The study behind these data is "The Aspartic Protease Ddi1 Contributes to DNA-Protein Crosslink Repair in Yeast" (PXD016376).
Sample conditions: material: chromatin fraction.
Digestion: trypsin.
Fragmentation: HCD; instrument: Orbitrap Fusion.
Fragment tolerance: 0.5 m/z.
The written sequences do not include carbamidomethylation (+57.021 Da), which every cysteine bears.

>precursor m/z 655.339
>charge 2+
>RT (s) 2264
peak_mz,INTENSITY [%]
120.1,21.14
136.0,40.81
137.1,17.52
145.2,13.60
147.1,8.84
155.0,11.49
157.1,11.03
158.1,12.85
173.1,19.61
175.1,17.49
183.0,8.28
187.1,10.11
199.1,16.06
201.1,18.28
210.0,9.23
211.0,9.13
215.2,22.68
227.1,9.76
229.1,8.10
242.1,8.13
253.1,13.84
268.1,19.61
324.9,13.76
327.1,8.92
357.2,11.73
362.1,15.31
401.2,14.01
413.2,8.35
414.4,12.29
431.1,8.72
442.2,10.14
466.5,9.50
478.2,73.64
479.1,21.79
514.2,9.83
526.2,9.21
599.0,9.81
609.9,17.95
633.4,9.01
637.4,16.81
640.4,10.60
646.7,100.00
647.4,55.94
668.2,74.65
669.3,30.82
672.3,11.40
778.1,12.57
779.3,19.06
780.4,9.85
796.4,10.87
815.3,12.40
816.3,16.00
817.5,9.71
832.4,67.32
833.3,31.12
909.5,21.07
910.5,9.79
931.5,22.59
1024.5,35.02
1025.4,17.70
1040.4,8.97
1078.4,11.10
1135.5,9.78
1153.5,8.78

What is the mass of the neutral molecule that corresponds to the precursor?
1308.663 Da, which is the difference m/z − 1.00728 multiplied by 2.

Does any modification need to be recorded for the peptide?
No, none to report.

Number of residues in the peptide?
The peptide is 11 residues long.

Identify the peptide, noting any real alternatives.
1. RICVSTDVFGR: 99%

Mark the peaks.
imm. F (120.1) | y1-H2O (157.1) | y1-NH3 (158.1) | y1 (175.1) | y2-NH3 (215.2) | a2 (242.1) | b2-NH3 (253.1) | y3-NH3 (362.1) | b3-NH3 (413.2) | y4 (478.2) | y4 13C (479.1) | parent-H2O(2+) (646.7) | b7-NH3 (815.3) | b7 (832.4) | b7 13C (833.3) | b8 (931.5) | y9 (1040.4) | b9 (1078.4) | b10 (1135.5) | y10 (1153.5)

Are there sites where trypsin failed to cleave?
The chain stayed uncut after R1, which makes 1.

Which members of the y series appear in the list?
y1, y4, y9 and y10.